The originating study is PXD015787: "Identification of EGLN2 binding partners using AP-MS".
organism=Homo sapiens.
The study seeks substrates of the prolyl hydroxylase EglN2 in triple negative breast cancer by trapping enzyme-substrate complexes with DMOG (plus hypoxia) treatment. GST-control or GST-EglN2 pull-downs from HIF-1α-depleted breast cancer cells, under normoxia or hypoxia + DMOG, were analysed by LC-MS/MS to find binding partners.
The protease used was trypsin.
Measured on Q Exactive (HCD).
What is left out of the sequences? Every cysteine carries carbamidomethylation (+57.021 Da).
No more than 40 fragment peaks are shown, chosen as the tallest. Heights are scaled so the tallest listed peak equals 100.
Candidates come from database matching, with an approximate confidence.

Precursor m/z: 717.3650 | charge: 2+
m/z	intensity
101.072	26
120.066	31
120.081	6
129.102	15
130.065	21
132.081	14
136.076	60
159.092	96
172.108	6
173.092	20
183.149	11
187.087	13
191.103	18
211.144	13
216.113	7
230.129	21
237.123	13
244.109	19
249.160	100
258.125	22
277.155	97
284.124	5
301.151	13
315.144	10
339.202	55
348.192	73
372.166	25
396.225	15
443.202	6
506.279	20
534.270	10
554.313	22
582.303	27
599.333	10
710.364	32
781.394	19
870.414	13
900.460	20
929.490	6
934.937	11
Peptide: YIAWPLQGWQAT
Conf.: almost certain, 99%
PTMs: none
Elemental formula: C70H96N16O17
Precursor mass error: +1.1 ppm
Bonds covered: 6 of 11
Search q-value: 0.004
Measured neutral mass: 1432.715 Da
Peptide ends: one end was not made by the enzyme
Order taken from the database: Y1-I2, P5-G8, W9-Q10
Fragment ions:
101.072	26	imm(Q)
120.066	31	y1
120.081	6	?
129.102	15	?
130.065	21	?
132.081	14	?
136.076	60	imm(Y)
159.092	96	imm(W)
172.108	6	?
173.092	20	y2-H2O
183.149	11	internal PL-CO
187.087	13	?
191.103	18	y2
211.144	13	internal PL
216.113	7	internal GW-CO
230.129	21	internal AW-CO
237.123	13	?
244.109	19	internal GW
249.160	100	a2
258.125	22	internal AW
277.155	97	b2
284.124	5	?
301.151	13	y3-H2O
315.144	10	internal WQ
339.202	55	internal PLQ
348.192	73	b3
372.166	25	internal QGW
396.225	15	internal PLQG
443.202	6	internal GWQA
506.279	20	a4
534.270	10	b4
554.313	22	?
582.303	27	internal PLQGW
599.333	10	?
710.364	32	internal PLQGWQ
781.394	19	?
870.414	13	?
900.460	20	y8
929.490	6	b8
934.937	11	?